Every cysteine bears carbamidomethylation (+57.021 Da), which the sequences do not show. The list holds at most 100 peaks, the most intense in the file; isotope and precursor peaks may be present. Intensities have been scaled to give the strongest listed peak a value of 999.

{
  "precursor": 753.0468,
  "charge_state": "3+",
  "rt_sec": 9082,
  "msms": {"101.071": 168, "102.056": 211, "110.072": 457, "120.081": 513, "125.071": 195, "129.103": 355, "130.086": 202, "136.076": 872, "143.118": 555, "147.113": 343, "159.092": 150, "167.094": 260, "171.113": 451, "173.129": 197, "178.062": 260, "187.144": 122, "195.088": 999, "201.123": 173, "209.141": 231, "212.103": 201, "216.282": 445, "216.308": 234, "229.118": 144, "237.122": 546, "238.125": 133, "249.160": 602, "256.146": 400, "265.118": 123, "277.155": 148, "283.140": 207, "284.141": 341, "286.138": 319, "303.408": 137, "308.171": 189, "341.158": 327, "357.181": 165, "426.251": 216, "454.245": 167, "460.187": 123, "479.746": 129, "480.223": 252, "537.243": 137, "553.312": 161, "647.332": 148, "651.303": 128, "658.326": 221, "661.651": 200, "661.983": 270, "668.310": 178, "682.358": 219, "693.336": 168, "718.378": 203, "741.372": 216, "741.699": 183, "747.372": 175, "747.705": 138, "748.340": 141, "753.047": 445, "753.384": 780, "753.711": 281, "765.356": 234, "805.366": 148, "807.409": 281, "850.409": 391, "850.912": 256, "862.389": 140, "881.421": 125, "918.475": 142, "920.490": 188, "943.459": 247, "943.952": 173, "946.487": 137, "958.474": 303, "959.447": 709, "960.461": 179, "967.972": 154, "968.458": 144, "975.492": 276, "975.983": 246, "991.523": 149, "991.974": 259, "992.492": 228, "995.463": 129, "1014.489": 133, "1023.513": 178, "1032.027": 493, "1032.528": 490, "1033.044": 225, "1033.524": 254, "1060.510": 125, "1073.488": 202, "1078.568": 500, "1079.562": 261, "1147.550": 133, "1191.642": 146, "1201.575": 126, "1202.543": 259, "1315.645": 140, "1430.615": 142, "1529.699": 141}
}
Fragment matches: none made
Peptide call: unassigned
Precursor neutral mass: 2256.119 Da

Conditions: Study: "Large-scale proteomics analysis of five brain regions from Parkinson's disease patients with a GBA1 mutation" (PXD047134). The origin of the sample is Homo sapiens. Recorded for this sample: material: brain tissue; clinical group: idiopathic Parkinson's disease. The protein sample was treated with trypsin for digestion. Instrument: Q Exactive HF; fragmentation: HCD.